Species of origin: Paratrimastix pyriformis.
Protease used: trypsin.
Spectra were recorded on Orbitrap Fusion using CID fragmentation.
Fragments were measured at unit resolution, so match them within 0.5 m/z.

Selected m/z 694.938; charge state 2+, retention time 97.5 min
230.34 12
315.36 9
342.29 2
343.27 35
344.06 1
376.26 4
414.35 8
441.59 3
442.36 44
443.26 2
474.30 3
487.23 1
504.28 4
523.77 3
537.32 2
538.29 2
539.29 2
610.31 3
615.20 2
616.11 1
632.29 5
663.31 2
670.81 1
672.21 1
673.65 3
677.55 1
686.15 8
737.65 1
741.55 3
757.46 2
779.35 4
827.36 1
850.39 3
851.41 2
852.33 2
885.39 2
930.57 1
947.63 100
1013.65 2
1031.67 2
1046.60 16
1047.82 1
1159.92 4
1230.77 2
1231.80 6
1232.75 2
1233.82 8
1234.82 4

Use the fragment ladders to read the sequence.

A neutral mass of 1387.861 Da follows from the precursor at m/z 694.938 with charge 2+.

y fragments, read from the C-terminus, starting with one water and one proton (19.018):
y1 376.26: +357.24 = K(+229.16)
y2 504.28: +128.02 = Q
y3 632.29: +128.01 = Q
y4 779.35: +147.06 = F
y5 850.39: +71.04 = A
y6 947.63: +97.24 = P
y7 1046.60: +98.97 = V
Interval from the last y ion to the full peptide (MH+): 342.27 = L/I with the terminal +229.16

b ions in order from the N-terminus, measured from a proton (1.007):
b1 343.27: +342.26 = L/I with the terminal +229.16
b2 442.36: +99.09 = V
b4 610.31: +167.95 = maybe A + P; order not shown
b5 757.46: +147.15 = F
b6 885.39: +127.93 = Q
b7 1013.65: +128.26 = Q
Going from the last b ion to the whole peptide (MH+ minus water): 357.21 = K(+229.16)

The assignment is (+229.16)-LVPAFQQK(+229.16), and calculation gives its mass as 1387.859 Da. These steps cannot tell L from I.

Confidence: 99%
What each peak is: 947.63 -> y6, 442.36 -> b2, 343.27 -> b1, 1046.60 -> y7, 315.36 -> a1, 686.15 -> precursor-18^2, 414.35 -> a2, 632.29 -> y3, 376.26 -> y1, 779.35 -> y4, 504.28 -> y2, 523.77 -> y7^2, 474.30 -> y6^2, 850.39 -> y5, 610.31 -> b4, 443.26 -> b2 M+1, 757.46 -> b5, 1013.65 -> b7, 885.39 -> b6, 851.41 -> y5 M+1